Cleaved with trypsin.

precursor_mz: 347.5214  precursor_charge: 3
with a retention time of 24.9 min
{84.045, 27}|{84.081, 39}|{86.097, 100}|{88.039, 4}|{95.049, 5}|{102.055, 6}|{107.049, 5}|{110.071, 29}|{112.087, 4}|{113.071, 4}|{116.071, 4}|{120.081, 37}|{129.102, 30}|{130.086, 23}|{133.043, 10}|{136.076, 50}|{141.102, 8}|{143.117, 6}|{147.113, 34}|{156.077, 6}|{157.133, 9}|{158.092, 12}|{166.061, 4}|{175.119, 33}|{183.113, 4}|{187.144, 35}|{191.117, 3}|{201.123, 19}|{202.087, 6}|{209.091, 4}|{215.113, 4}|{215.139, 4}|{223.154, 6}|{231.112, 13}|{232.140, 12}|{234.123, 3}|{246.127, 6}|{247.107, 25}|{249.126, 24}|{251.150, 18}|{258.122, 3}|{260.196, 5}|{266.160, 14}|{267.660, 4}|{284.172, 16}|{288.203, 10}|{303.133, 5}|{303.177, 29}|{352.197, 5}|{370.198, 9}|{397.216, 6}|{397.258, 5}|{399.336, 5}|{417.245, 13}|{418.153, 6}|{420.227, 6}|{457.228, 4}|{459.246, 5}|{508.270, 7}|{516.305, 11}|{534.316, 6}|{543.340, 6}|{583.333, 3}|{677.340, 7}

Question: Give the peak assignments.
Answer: 86.10: L/I immonium; 136.08: Y immonium; 84.08: K-NH3 immonium; 147.11: y(1); 129.10: y(1)-H2O; 110.07: H immonium; 84.05: E-H2O immonium; 130.09: y(1)-NH3; 284.17: y(2); 266.16: y(2)-H2O; 516.31: y(4)-H2O; 370.20: b(6)-H2O^2; 534.32: y(4); 102.06: a(1); 397.26: y(3); 352.20: TIH internal; 267.66: y(4)^2

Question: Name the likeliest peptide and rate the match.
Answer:
1. EYTIHLHK, almost certain

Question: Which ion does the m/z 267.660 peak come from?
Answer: The ion y(4)^2 gives the peak at m/z 267.660; it corresponds to the last 4 residues (HLHK), charge 2+.

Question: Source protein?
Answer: Large ribosomal subunit protein eL31 (G4LWK0), residues 20 to 27.

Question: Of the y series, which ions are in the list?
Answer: y1, y2, y3 and y4.

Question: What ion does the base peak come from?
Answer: m/z 86.097 is L/I immonium: the immonium ion of leucine or isoleucine.